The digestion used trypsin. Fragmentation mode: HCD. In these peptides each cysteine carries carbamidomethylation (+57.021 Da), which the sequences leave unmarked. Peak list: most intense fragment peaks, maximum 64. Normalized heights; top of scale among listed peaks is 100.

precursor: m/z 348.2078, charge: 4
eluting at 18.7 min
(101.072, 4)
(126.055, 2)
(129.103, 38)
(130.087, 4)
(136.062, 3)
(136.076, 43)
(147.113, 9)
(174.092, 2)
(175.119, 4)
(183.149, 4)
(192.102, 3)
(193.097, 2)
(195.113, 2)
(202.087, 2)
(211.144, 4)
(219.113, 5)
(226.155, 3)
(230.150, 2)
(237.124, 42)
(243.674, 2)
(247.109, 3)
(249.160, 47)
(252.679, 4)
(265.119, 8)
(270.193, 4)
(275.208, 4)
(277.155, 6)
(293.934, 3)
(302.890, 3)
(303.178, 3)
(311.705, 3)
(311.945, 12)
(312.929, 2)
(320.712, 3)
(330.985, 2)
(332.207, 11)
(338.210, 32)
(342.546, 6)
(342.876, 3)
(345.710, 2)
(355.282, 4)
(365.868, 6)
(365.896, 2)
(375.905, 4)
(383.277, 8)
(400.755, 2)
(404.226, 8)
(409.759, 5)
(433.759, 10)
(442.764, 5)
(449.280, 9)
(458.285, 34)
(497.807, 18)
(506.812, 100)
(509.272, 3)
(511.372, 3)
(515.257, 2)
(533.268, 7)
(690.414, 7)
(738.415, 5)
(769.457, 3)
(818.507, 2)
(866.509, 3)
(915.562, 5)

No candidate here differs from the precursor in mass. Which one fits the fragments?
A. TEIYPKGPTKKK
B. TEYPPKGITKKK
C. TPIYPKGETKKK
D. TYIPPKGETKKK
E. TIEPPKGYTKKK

Answer: D

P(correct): 99%
Annotated peaks: 147.113 y1; 275.208 y2; 252.679 y4++; 690.414 y6; 345.710 y6++; 818.507 y7; 409.759 y7++; 915.562 y8; 458.285 y8++; 506.812 y9++; 338.210 y9+++; 375.905 y10+++; 265.119 b2; 129.103 y1-H2O; 130.087 y1-NH3; 243.674 y4-H2O++; 400.755 y7-H2O++; 449.280 y8-H2O++; 497.807 y9-H2O++; 247.109 b2-H2O; 237.124 a2; 183.149 int IP-CO; 195.113 int PP; 211.144 int IP; 226.155 int PK; 230.150 int TK; 249.160 int YI-CO; 277.155 int YI; 509.272 int PPKGE; 136.076 imm Y